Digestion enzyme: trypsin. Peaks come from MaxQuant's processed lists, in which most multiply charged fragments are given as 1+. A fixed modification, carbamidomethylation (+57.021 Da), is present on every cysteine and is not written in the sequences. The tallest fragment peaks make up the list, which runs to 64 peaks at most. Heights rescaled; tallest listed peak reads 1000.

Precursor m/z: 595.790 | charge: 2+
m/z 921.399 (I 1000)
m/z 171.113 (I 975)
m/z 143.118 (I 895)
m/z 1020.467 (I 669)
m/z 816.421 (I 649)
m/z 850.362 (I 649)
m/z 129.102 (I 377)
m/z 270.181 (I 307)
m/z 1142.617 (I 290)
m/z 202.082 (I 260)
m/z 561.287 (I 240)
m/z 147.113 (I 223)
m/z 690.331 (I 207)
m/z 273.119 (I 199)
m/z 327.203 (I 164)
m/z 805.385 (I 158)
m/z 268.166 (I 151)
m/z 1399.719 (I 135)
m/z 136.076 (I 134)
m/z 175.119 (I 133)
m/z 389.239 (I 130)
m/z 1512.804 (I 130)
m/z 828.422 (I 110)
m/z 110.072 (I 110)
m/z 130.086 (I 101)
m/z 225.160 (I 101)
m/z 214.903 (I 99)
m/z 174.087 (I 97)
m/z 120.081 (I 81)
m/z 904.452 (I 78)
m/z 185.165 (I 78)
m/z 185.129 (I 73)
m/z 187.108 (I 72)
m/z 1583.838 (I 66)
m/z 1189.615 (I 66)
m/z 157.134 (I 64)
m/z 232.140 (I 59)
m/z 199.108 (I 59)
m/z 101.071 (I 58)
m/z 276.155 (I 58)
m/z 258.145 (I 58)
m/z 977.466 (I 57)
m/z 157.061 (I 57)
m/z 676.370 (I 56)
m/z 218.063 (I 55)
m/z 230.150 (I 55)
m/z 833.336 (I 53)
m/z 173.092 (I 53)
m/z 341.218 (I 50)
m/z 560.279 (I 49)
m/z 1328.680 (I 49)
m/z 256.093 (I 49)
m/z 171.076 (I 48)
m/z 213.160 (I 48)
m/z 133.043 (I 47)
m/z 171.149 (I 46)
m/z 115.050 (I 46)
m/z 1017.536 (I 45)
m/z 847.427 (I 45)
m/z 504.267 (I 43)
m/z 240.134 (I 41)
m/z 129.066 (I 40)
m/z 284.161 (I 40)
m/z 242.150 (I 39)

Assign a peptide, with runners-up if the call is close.
AVVACEGDLEK (near certain)

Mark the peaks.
[(147.113, "y1 +K"), (276.155, "y2 +E"), (389.239, "y3 +L"), (504.267, "y4 +D"), (561.287, "y5 +G"), (690.331, "y6 +E"), (850.362, "y7 +C"), (921.399, "y8 +A"), (1020.467, "y9 +V"), (171.113, "b2 +AV"), (270.181, "b3 +V"), (341.218, "b4 +A"), (129.102, "y1-H2O"), (130.086, "y1-NH3"), (258.145, "y2-H2O"), (833.336, "y7-NH3"), (143.118, "a2"), (133.043, "imm. C(cam)")]

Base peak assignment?
Peak at m/z 921.399, assigned y8: the last 8 residues (ACEGDLEK), charge 1+.